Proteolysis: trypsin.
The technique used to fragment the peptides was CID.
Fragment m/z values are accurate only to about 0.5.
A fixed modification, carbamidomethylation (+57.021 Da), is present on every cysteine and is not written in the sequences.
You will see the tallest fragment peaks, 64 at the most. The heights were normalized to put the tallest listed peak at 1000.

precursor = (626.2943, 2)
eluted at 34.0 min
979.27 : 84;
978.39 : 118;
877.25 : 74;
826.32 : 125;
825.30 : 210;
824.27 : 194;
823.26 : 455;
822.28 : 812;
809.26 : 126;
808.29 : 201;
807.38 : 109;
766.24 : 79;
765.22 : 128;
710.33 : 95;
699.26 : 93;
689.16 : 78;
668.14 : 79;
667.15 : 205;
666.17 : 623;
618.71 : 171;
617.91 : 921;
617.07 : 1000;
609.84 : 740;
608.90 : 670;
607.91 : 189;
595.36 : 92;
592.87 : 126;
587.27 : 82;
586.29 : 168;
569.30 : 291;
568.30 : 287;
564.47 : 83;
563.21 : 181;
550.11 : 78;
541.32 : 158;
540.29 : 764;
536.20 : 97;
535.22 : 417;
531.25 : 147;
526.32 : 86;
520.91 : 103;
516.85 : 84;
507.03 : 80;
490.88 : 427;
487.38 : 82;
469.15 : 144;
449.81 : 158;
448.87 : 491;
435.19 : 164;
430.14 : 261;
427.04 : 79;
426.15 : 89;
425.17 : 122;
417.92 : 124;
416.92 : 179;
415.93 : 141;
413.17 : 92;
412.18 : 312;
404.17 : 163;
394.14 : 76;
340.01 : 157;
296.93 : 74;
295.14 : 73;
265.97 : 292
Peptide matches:
- TATGVGVMMNDR, probability 99%
Error: -0.6 ppm
Matched intensity: 44%
Bond coverage: 7 of 11
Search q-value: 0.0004
Order not shown by the fragments: T1-A2, G4-V5, N10-R12
Labelled peaks:
979.27 : 84 (y9 isotope);
978.39 : 118 (y9);
877.25 : 74 (?);
826.32 : 125 (?);
825.30 : 210 (?);
824.27 : 194 (?);
823.26 : 455 (y7 isotope);
822.28 : 812 (y7);
809.26 : 126 (?);
808.29 : 201 (?);
807.38 : 109 (?);
766.24 : 79 (y6 isotope);
765.22 : 128 (y6);
710.33 : 95 (?);
699.26 : 93 (b8-H2O);
689.16 : 78 (?);
668.14 : 79 (?);
667.15 : 205 (y5 isotope);
666.17 : 623 (y5);
618.71 : 171 (?);
617.91 : 921 (?);
617.07 : 1000 (parent-H2O 2+);
609.84 : 740 (?);
608.90 : 670 (?);
607.91 : 189 (?);
595.36 : 92 (?);
592.87 : 126 (?);
587.27 : 82 (b7 isotope);
586.29 : 168 (b7);
569.30 : 291 (?);
568.30 : 287 (b7-H2O);
564.47 : 83 (?);
563.21 : 181 (?);
550.11 : 78 (?);
541.32 : 158 (?);
540.29 : 764 (y10 2+);
536.20 : 97 (y4 isotope);
535.22 : 417 (y4);
531.25 : 147 (?);
526.32 : 86 (?);
520.91 : 103 (?);
516.85 : 84 (?);
507.03 : 80 (?);
490.88 : 427 (?);
487.38 : 82 (?);
469.15 : 144 (b6-H2O);
449.81 : 158 (?);
448.87 : 491 (?);
435.19 : 164 (?);
430.14 : 261 (b5);
427.04 : 79 (?);
426.15 : 89 (?);
425.17 : 122 (?);
417.92 : 124 (?);
416.92 : 179 (?);
415.93 : 141 (?);
413.17 : 92 (b5-H2O isotope);
412.18 : 312 (b5-H2O);
404.17 : 163 (y3);
394.14 : 76 (?);
340.01 : 157 (?);
296.93 : 74 (?);
295.14 : 73 (?);
265.97 : 292 (?)